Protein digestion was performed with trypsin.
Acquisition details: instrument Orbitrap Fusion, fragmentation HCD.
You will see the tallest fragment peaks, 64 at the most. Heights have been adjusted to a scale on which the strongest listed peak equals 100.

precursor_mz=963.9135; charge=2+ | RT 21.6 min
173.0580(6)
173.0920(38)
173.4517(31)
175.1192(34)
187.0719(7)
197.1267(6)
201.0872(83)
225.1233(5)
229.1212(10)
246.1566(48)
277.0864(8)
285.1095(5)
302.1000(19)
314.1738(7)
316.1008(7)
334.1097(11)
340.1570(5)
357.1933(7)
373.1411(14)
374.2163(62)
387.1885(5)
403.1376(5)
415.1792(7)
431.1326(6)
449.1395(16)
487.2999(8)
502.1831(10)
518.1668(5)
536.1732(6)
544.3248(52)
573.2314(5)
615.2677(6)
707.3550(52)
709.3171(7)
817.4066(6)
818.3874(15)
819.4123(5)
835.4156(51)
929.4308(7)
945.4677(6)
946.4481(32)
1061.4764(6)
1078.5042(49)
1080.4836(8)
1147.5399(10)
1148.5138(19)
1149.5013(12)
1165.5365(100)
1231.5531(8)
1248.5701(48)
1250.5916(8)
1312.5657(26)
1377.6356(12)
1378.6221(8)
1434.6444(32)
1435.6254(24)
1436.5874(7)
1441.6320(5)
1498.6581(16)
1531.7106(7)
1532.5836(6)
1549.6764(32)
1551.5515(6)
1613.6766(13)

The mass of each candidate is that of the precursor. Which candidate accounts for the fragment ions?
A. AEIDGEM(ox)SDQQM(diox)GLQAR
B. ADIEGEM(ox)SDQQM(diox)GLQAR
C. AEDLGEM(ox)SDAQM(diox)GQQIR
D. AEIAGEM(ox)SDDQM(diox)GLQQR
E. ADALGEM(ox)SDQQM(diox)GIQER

AEIDGEM(ox)SDQQM(diox)GLQAR, labeled A.

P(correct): 90%
Fragment annotation: 175.1192 [y1 +R], 246.1566 [y2 +A], 374.2163 [y3 +Q], 487.2999 [y4 +L], 544.3248 [y5 +G], 707.3550 [y6 +M(diox)], 835.4156 [y7 +Q], 1078.5042 [y9 +DQ], 1165.5365 [y10 +S], 1312.5657 [y11 +M(ox)], 1441.6320 [y12 +E], 1498.6581 [y13 +G], 1613.6766 [y14 +D], 201.0872 [b2 +AE], 314.1738 [b3 +I], 615.2677 [b6 +DGE], 357.1933 [y3-NH3], 818.3874 [y7-NH3], 946.4481 [y8-NH3], 1061.4764 [y9-NH3], 1147.5399 [y10-H2O], 1148.5138 [y10-NH3], 1248.5701 [y11-CH4SO], 1434.6444 [y13-CH4SO], 1549.6764 [y14-CH4SO], 173.0920 [a2], 173.0580 [int DG], 187.0719 [int GE], 229.1212 [int ID], 277.0864 [int EM(ox)], 302.1000 [int DGE], 316.1008 [int GEM(ox)-H2O], 334.1097 [int GEM(ox)], 449.1395 [int DGEM(ox)]